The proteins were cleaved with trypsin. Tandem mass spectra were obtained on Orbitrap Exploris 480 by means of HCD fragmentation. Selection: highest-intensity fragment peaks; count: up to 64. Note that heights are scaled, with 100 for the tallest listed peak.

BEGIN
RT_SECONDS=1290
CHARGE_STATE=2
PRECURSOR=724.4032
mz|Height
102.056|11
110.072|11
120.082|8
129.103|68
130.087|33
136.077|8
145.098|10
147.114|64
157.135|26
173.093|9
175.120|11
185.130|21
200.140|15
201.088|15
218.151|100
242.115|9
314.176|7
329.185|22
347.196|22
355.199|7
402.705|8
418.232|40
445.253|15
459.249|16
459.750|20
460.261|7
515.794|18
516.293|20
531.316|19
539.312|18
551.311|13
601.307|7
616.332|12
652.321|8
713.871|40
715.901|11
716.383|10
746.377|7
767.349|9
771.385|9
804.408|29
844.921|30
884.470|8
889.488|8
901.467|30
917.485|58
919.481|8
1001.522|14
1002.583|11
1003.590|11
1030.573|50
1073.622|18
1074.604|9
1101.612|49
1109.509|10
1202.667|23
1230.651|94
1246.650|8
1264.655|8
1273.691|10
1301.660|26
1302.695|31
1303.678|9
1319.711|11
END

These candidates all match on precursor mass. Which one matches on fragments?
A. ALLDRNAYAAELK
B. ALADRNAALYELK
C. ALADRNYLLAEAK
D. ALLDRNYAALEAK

Choice C (ALADRNYLLAEAK). Ion matches (b and y): 6 for A, 4 for B, 16 for C and 11 for D.

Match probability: 99%
Fragment matches: y2 (218.15), b11 (1230.65), y1-H2O (129.10), y1 (147.11), b8 (917.49), b9 (1030.57), b10 (1101.61), y4 (418.23), y1-NH3 (130.09), b7 (804.41), a2 (157.14), a11 (1202.67), y3 (347.20), y3-H2O (329.19), b2 (185.13), b9 2+ iso1 (516.29), y5 (531.32), a10 (1073.62), y9 2+ (539.31), b9 2+ (515.79), b8 2+ (459.25), y2-H2O (200.14), AE internal (201.09), b10 2+ (551.31), a9 iso1 (1003.59), imm E (102.06), prec-NH3 2+ (715.90), a9 (1002.58), AE-CO internal (173.09), y11-NH3 (1246.65), b7 2+ (402.71), imm Y (136.08), LAE internal (314.18)